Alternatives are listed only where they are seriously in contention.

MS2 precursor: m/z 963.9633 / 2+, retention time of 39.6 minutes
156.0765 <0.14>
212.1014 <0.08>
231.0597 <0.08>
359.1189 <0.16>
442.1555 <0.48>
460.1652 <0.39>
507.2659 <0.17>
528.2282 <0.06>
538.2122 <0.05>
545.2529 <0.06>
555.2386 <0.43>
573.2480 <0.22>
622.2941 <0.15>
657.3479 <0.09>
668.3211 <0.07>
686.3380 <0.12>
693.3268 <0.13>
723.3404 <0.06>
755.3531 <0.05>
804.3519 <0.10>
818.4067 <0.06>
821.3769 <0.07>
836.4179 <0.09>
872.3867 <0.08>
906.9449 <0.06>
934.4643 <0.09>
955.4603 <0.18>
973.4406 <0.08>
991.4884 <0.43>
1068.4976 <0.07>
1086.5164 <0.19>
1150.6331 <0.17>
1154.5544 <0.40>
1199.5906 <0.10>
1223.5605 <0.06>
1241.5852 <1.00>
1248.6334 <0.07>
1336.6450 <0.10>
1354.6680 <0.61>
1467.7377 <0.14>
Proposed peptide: DDQTLLSYGLQADHTIH
Reliability: very high
PTMs: none
Elemental formula: C83H127N23O30
Calculated mass: 1925.9119 Da
Precursor error: +0.1 ppm
Bond coverage: 13 of 16
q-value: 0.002
Observed mass: 1925.912 Da
Peak annotations:
y11: 1241.5852
y12: 1354.6680
b4-H2O: 442.1555
y9: 991.4884
b5-H2O: 555.2386
y10: 1154.5544
b4: 460.1652
b5: 573.2480
y4: 507.2659
b3: 359.1189
y5: 622.2941
y13: 1467.7377
y1: 156.0765
y6: 693.3268
b6: 686.3380
y12-H2O: 1336.6450
y7-NH3: 804.3519
y8: 934.4643
b2: 231.0597
b6-H2O: 668.3211
y7: 821.3769
y11-H2O: 1223.5605
a5: 545.2529
b7-H2O: 755.3531

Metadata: Sample organism: Arabidopsis thaliana. Conditions of this sample: material: cell suspension culture; extract: GSrhino affinity purification, on-bead digest. The protease used was trypsin. Note that the instrument was Q Exactive.